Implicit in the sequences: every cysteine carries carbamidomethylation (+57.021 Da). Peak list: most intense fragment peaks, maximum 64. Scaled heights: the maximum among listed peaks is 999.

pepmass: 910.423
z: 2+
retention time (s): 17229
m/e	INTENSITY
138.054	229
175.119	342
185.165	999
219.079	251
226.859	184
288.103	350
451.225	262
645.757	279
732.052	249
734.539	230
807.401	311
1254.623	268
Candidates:
1. AM(+15.99)SIM(+15.99)NSFVQDIFER - good, 90%
Modifications: oxidation on M2 and oxidation on M5 | Molecular formula: C78H122N20O26S2 | Share of listed intensity explained: 45% | Bonds covered: 5 of 14 | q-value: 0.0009 | Precursor neutral mass: 1818.831 Da | Order not shown by the fragments: A1-M2, S3-M5, N6-V9, Q10-I12, F13-E14
What each peak is: y1 at 175.119 | b2 at 219.079 | b3-H2O at 288.103 | y3 at 451.225 | y6 at 807.401 | y10 at 1254.623

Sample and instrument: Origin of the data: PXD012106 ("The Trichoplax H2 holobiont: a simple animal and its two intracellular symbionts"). Source species: Trichoplax sp. H2. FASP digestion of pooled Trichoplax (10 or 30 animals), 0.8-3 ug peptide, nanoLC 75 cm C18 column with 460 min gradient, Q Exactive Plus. Proteins were proteolysed with trypsin. Fragmentation: HCD.